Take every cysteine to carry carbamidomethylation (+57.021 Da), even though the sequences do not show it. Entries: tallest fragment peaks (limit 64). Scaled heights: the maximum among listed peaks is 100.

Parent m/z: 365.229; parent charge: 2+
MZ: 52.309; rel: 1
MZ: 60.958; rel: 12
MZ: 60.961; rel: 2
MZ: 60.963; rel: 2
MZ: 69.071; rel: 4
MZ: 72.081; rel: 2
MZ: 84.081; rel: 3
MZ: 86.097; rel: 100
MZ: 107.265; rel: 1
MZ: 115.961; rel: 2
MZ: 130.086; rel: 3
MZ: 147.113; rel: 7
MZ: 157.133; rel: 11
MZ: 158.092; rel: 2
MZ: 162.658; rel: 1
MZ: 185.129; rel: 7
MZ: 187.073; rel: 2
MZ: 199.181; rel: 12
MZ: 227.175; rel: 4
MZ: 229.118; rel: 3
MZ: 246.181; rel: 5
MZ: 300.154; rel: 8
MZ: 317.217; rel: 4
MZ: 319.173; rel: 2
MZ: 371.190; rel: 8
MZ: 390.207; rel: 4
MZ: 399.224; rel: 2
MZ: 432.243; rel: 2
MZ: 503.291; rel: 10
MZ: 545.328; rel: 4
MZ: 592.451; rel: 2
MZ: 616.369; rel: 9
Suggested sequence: IALDAVK, 99%
Mods: none
Monoisotopic mass: 728.4432 Da
Intensity explained: 74%
Cleavages seen: 6 of 6
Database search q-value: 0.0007
Specificity: one end was not made by the enzyme
Order not fixed by the main ion series: none
Fragment annotation: Imm-L/I at 86.097, a2 at 157.133, y6 at 616.369, int(ALDA) at 371.190, int(ALD) at 300.154, b2 at 185.129, y1 at 147.113, y2 at 246.181, y5 at 545.328, y3 at 317.217, y1-NH3 at 130.086, int(LD) at 229.118, Imm-K-NH3 at 84.081, int(LDAV) at 399.224, Imm-V at 72.081, y4 at 432.243

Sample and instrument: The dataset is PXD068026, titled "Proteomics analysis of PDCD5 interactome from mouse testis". The sample comes from Mus musculus. Sample conditions: material: testis; genotype: wild type; extract: PDCD5 immunoprecipitate. Digestion was done with trypsin. Source instrument: Q Exactive Plus. Note that fragments of known charge are reported as if singly charged.